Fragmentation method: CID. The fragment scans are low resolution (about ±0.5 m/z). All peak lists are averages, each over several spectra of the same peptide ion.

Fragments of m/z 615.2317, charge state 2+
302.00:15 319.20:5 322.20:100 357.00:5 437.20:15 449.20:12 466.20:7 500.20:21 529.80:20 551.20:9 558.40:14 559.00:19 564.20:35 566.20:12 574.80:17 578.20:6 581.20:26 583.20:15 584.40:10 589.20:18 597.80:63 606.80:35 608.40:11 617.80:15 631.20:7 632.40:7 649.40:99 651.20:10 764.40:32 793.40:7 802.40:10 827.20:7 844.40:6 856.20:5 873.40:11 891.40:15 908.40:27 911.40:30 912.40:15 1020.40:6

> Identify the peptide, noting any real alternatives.
NGM[Oxidation]M[Oxidation]DPDDFR (prob. 99%)

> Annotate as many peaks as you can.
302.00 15 b3-NH3
319.20 5 b3
322.20 100 y2
357.00 5 ?
437.20 15 y3
449.20 12 b4-NH3
466.20 7 b4
500.20 21 ?
529.80 20 y8²⁺
551.20 9 ?
558.40 14 y9²⁺
559.00 19 ?
564.20 35 b5-NH3
566.20 12 ?
574.80 17 ?
578.20 6 ?
581.20 26 b5
583.20 15 ?
584.40 10 ?
589.20 18 ?
597.80 63 ?
606.80 35 ?
608.40 11 ?
617.80 15 ?
631.20 7 y5-H2O
632.40 7 ?
649.40 99 y5
651.20 10 ?
764.40 32 y6
793.40 7 b7
802.40 10 ?
827.20 7 ?
844.40 6 ?
856.20 5 ?
873.40 11 ?
891.40 15 ?
908.40 27 b8
911.40 30 y7
912.40 15 y7+i
1020.40 6 ?

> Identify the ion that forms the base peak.
What appears at m/z 322.20 is y2, namely the last 2 residues (FR), charge 1+.

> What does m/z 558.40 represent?
The ion y9²⁺ gives the peak at m/z 558.40; it corresponds to the last 9 residues (GMMDPDDFR), charge 2+.